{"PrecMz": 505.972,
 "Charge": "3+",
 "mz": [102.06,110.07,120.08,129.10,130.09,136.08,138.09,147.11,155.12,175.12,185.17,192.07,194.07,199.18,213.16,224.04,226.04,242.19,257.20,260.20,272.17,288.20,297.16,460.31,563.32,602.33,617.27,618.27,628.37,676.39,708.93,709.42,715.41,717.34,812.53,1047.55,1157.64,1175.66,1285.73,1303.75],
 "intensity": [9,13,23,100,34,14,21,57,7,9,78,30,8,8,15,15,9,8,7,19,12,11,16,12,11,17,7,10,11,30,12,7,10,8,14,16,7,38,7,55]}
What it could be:
  VIKKEELSESLLK 50%
  VLKKEELSESLLK 50%
Observed mass: 1514.894 Da
Fragment matches (best match):
102.06,immonium E
129.10,y1-H2O
130.09,y1-NH3
147.11,y1
185.17,a2
213.16,b2
242.19,y2-H2O
257.20,KK internal
260.20,y2
460.31,y4
563.32,b10-H2O++
676.39,y6
708.93,y12++
1047.55,y9
1157.64,y10-H2O
1175.66,y10
1285.73,y11-H2O
1303.75,y11

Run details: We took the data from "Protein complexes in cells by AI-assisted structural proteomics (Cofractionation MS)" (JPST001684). Taxon: Bacillus subtilis subsp. subtilis str. 168. Sample details: strain: 168. The digesting enzyme was trypsin. What were the spectra measured on? Q Exactive.